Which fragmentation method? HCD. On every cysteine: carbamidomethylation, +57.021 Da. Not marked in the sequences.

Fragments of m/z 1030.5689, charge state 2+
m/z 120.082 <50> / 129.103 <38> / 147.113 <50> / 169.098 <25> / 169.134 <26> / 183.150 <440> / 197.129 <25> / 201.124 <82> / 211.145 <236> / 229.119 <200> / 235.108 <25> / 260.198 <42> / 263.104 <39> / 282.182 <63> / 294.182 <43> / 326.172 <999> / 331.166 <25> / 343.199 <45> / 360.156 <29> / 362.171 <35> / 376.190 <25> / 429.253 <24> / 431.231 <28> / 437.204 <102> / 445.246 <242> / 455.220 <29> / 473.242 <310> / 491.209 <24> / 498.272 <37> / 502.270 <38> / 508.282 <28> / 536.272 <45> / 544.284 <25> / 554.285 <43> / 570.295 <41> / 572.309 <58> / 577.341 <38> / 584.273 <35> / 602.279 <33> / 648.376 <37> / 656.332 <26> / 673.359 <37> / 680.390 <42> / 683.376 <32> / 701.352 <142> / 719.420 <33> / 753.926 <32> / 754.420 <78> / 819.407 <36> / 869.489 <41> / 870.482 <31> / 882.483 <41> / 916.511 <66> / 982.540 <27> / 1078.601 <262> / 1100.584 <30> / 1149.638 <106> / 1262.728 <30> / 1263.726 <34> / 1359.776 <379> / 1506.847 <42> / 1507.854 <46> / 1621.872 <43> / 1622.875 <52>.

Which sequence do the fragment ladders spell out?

Neutral mass 2059.123 Da (precursor m/z 1030.5689, 2+).

y ions in order from the C-terminus, measured from water plus a proton (19.018):
y1 147.113: +128.095 = K
y2 260.198: +113.085 = L/I
y? 577.341: +317.143 = a stretch that the mass alone does not identify
y? 648.376: +71.035 = A
y? 719.420: +71.044 = A
y? 882.483: +163.063 = Y
y? 1078.601: +196.118 = a gap, perhaps P + V
y? 1149.638: +71.037 = A
y? 1262.728: +113.090 = L/I
y? 1359.776: +97.048 = P
y? 1506.847: +147.071 = F
y? 1621.872: +115.025 = D
MH+ exceeds the last y ion by 438.26, corresponding to a stretch that the mass alone does not identify

Reading the b ions from the N-terminus, with a proton (1.007) as the start:
b2 229.119: +228.112 = a gap, perhaps D + L/I, or E + V, or M + P
b3 326.172: +97.053 = P
b5 554.285: +228.113 = a gap, perhaps D + L/I, or E + V, or M + P
b6 701.352: +147.067 = F

Across the two ladders, b 326.172 to the complement of y 1621.872: 113.09 = L/I

Result: [228.112 Da]PLDFPLA[196.118 Da]YAA[317.143 Da]LK, incomplete where a mass is shown. L stands for leucine or isoleucine, which have the same mass.

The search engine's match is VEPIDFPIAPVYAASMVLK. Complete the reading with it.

228.112 Da is VE, whose residues add up to 228.111.
196.118 Da is PV, whose residues add up to 196.121.
317.143 Da is SMV, whose residues add up to 317.141.
Total: 2059.106 Da calculated, 2059.123 Da from the precursor.

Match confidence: very high
Peak identities:
147.113	y1 +K
260.198	y2 +L
577.341	y5 +SMV
648.376	y6 +A
719.420	y7 +A
882.483	y8 +Y
1078.601	y10 +PV
1149.638	y11 +A
1262.728	y12 +I
1359.776	y13 +P
680.390	y13++
1506.847	y14 +F
753.926	y14++
1621.872	y15 +D
916.511	y17++ +PI
229.119	b2 +VE
326.172	b3 +P
554.285	b5 +ID
701.352	b6 +F
129.103	y1-H2O
536.272	b5-H2O
201.124	a2
673.359	a6
169.098	int(AP)
169.134	int(PV-CO)
183.150	int(PI-CO)
197.129	int(PV)
211.145	int(PI)
235.108	int(YA)
263.104	int(DF)
282.182	int(PIA)
360.156	int(DFP)
376.190	int(IDF)
429.253	int(FPIA)
431.231	int(APVY)
473.242	int(PIDF)
502.270	int(PVYAA)
570.295	int(PIDFP)
683.376	int(PIDFPI)
120.082	Imm-F
1263.726	y12 isotope
1507.854	y14 isotope
1622.875	y15 isotope